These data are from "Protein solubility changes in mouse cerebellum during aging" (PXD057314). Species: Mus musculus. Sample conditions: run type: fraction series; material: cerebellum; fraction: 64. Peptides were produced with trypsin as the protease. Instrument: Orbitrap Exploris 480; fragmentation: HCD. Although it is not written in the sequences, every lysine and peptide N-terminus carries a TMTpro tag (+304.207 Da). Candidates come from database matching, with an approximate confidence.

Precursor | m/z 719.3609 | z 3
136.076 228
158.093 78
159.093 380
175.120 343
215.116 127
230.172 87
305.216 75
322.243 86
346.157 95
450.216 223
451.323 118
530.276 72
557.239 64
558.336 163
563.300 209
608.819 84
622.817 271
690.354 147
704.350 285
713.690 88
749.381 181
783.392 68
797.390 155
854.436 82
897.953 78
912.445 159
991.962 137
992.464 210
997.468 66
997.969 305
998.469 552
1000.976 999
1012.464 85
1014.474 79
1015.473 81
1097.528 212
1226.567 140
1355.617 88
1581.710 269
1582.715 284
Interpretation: NRPEEEGQYWLSMGR
Posterior probability: 99%
Also possible: none
Modifications: only the fixed ones
Molecular formula: C87[13C]7H143N25[15N]2O29S
Explained intensity: 55%
Backbone bonds with an ion: 9 of 14
Protein match: GATOR1 complex protein DEPDC5 (Depdc5, P61460)
Location: 834-848
Organism: Mus musculus
Residues whose order the peaks leave open: N1-R2, P3-E4, G7-Q8, S12-G14
Fragment assignments: 136.076 (Y immonium), 158.093 (y1-NH3), 159.093 (W immonium), 175.120 (y1), 215.116 (y2-NH3), 305.216 (whole tag), 346.157 (y3-NH3), 450.216 (y4), 530.276 (b6^2), 558.336 (b2-NH3), 563.300 (y5), 622.817 (b8^2), 704.350 (b9^2), 713.690 (precursor-NH3^3), 749.381 (y6), 797.390 (b10^2), 912.445 (y7), 1097.528 (y9), 1226.567 (y10), 1355.617 (y11), 1581.710 (y13), 1582.715 (y13+i)